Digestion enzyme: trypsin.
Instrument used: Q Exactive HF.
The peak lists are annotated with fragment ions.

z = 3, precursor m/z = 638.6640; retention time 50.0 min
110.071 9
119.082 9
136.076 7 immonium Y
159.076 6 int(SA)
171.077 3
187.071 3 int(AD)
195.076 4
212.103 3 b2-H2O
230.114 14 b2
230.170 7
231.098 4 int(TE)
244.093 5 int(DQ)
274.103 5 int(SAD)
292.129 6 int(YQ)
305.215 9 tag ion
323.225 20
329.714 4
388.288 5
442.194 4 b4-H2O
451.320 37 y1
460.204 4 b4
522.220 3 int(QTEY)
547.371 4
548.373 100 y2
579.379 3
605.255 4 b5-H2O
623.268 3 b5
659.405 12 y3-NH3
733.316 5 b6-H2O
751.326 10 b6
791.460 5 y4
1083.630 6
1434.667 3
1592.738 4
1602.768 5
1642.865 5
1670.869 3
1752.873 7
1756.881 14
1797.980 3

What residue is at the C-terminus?
Lysine (K)

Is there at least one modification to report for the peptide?
Yep: a TMTpro tag on K14.

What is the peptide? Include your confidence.
TQTEYQLTSADQPK[TMTpro]
Reliability: confident, 99%

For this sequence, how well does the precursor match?
The deviation from the calculated m/z of 638.6640 is -0.1 ppm.

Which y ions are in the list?
y1, y2 and y4.